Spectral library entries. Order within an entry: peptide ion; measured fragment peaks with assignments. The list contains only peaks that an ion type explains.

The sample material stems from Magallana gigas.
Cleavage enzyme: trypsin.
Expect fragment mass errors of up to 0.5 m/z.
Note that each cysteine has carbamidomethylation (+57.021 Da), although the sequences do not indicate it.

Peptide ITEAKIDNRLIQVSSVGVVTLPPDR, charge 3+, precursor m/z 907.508
m=771.5 h=187 "b7+"
m=797.4 h=266 "y7+"
m=868.4 h=127 "b8-NH3+"
m=884.7 h=220 "b16++"
m=975.7 h=232 "y18++"
m=1139.3 h=999 "y11+"
m=1140.2 h=580 "y11+ isotope"
m=1167.7 h=382 "b22++"
m=1325.6 h=190 "y13+"
m=1326.7 h=124 "y13+ isotope"
Match confidence: good

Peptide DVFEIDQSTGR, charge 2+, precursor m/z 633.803
m=420.3 h=196 "y4+"
m=491.3 h=274 "b4+"
m=526.9 h=999 "y9++"
m=548.4 h=149 "y5+"
m=604.4 h=379 "b5+"
m=605.5 h=193 "b5+ isotope"
m=624.6 h=978 "parent-H2O++"
m=663.4 h=554 "y6+"
m=664.3 h=218 "y6+ isotope"
m=776.5 h=412 "y7+"
m=777.5 h=173 "y7+ isotope"
m=847.5 h=173 "b7+"
m=848.4 h=118 "b7+ isotope"
m=905.5 h=258 "y8+"
m=934.5 h=124 "b8+"
Match confidence: firm